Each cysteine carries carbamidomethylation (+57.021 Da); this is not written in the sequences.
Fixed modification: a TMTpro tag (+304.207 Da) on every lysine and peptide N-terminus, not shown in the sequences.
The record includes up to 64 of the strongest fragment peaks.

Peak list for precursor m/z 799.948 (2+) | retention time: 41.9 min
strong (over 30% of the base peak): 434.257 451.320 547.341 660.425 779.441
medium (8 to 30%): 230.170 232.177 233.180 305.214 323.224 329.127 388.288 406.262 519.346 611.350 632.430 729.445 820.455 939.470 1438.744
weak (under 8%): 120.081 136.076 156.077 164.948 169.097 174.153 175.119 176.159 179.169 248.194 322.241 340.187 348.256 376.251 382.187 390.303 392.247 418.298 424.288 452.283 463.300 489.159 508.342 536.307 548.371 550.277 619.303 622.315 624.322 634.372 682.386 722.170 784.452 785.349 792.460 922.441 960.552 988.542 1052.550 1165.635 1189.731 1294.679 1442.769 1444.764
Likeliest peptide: ELICPACK - 0.99
Modifications: only the fixed ones | Chemical formula: C57[13C]14H121N13[15N]4O19S2 | Share of listed intensity explained: 70% | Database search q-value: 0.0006 | Taxon: Rattus norvegicus | Precursor neutral mass: 1597.881 Da
Identified fragments:
internal-PA	169.10
intact tag	305.21
internal-CPA	329.13
a1	406.26
b1	434.26
y1	451.32
internal-CPAC	489.16
a2	519.35
b2	547.34
y2	611.35
a3	632.43
b3	660.43
y3	682.39
y4	779.44
a4	792.46
b4	820.46
y5-NH3	922.44
y5	939.47
a6	960.55
b6	988.54
y6	1052.55
y7	1165.64

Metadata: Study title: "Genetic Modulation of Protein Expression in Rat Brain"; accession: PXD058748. Taxonomy: Rattus norvegicus. Sample conditions: material: whole brain. Enzyme: trypsin. Setup: Orbitrap Fusion, HCD.